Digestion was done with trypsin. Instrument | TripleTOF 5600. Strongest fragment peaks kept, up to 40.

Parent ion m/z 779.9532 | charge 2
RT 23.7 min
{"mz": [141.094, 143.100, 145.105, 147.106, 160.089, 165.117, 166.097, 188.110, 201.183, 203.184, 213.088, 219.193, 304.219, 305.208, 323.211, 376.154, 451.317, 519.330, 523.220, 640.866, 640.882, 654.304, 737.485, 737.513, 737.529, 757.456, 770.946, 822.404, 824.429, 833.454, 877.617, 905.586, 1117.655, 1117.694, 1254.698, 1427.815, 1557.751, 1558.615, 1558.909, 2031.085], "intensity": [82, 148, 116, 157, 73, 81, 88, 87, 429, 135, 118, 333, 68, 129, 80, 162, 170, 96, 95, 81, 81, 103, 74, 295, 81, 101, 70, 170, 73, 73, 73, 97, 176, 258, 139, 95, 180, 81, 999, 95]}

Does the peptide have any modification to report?
The answer is yes: an iTRAQ 8-plex tag on the N-terminus and an iTRAQ 8-plex tag on K1.

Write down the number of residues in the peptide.
Peptide length = 8 residues.

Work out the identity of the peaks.
y5 654.304 | y7 822.404 | b1 737.513 | b3 905.586 | b5 1117.694 | b6 2+ 640.882 | b7 1427.815 | a3 877.617 | precursor-H2O 2+ 770.946 | precursor 1558.909 | int. PDYF 523.220

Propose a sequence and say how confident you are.
- [iTRAQ8plex]-K[iTRAQ8plex]PAPDYFL, 95%

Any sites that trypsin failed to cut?
Missed cleavages: none.

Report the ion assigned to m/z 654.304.
That peak, m/z 654.304, is y5: the last 5 residues (PDYFL), charge 1+.

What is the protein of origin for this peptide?
Serine/threonine-protein phosphatase (Ahy_B07g088732, A0A444YF90), residues 298 to 305.